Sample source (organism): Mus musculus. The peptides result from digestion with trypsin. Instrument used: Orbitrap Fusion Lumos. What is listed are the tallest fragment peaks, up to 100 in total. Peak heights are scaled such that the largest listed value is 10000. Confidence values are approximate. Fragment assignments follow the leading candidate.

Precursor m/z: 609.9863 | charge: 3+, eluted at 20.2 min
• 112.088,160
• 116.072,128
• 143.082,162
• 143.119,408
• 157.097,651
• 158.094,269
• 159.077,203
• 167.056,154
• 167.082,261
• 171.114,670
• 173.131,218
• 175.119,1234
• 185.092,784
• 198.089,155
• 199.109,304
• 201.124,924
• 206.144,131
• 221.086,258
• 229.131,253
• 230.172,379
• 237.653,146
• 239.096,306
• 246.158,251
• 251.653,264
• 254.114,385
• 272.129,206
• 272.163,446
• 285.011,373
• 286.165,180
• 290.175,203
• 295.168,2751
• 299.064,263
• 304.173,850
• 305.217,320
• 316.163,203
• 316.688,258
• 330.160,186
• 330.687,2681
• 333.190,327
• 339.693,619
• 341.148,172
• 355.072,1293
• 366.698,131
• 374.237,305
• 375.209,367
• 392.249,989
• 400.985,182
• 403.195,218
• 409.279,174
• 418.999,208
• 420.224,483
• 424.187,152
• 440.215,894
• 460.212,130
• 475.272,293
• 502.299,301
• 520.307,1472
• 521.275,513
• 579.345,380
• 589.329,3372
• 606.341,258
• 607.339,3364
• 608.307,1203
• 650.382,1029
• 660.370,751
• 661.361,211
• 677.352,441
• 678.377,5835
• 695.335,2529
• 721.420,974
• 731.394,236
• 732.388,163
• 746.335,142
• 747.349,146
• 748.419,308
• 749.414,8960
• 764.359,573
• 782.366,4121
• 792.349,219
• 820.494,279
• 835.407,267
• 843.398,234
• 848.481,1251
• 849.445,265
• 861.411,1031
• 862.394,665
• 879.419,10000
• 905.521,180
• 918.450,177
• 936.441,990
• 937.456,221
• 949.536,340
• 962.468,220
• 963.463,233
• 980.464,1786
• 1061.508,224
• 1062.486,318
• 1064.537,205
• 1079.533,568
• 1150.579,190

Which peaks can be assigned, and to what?
mz,ion
175.12,y1 +R
246.16,y2 +A
333.19,y3 +S
420.22,y4 +S
521.28,y5 +T
608.31,y6 +S
695.34,y7 +S
782.37,y8 +S
879.42,y9 +P
440.22,y9^2
980.46,y10 +T
1079.53,y11 +V
1150.58,y12 +A
392.25,b1 +[+304.2071]-S
520.31,b2 +Q
607.34,b3 +S
678.38,b4 +A
749.41,b5 +A
848.48,b6 +V
949.54,b7 +T
158.09,y1-NH3
229.13,y2-NH3
316.16,y3-NH3
403.20,y4-NH3
764.36,y8-H2O
861.41,y9-H2O
862.39,y9-NH3
962.47,y10-H2O
502.30,b2-H2O
589.33,b3-H2O
660.37,b4-H2O
731.39,b5-H2O
732.39,b5-NH3
579.35,a3
650.38,a4
721.42,a5
820.49,a6
143.08,int. AA
143.12,int. AV-CO
157.10,int. PS-CO
159.08,int. SA
167.08,int. PS-H2O
171.11,int. AV
185.09,int. PS
199.11,int. TP
201.12,int. VT
272.16,int. AVT
112.09,imm R-NH3
305.22,whole tag
963.46,y10-H2O iso1

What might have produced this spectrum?
1) [+304.2071]-SQSAAVTPSSSTSSAR, 0.99

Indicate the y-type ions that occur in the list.
y1, y2, y3, y4, y5, y6, y7, y8, y9, y10, y11 and y12.